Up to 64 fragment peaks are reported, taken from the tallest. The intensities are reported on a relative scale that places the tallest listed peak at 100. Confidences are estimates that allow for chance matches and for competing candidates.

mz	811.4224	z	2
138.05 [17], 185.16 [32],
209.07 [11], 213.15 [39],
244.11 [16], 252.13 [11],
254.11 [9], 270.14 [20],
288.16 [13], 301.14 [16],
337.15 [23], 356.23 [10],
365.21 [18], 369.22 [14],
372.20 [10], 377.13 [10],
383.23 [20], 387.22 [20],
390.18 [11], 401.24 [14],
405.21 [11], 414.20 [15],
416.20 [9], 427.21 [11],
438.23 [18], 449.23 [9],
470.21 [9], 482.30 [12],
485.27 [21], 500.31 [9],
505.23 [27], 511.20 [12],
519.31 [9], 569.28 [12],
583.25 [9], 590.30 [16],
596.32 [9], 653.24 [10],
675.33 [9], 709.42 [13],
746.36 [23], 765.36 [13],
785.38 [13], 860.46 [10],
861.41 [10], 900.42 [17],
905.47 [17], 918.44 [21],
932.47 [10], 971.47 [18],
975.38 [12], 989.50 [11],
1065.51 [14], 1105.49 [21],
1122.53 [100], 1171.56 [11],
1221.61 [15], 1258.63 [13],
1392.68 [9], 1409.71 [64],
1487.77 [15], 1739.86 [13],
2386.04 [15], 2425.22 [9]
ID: IVSTVGFGDQINKED (confidence 99%)
Elemental formula: C70H112N18O26; Monoisotopic mass: 1620.7995 Da; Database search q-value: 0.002; From protein: Septin-6 (SEPTIN6, Q14141); Taxon: Homo sapiens; Measured neutral mass: 1620.830 Da; Order not fixed by the main ion series: I1-V2, S3-T4, Q10-I11, N12-D15
Marked peaks: {"185.16": "a2", "213.15": "b2", "288.16": "int. VST", "383.23": "b4-18", "401.24": "b4", "405.21": "int. TVGF", "414.20": "int. GDQI", "482.30": "b5-18", "500.31": "b5", "505.23": "y4", "746.36": "y6", "861.41": "y7", "900.42": "y8-18", "918.44": "y8", "1065.51": "y9", "1105.49": "y10-17", "1122.53": "y10", "1221.61": "y11", "1392.68": "y13-17", "1409.71": "y13"}

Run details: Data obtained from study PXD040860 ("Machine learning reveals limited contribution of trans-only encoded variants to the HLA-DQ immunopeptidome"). Derived from Homo sapiens. Digestion protocol: none (no protease). Source instrument: TripleTOF 5600.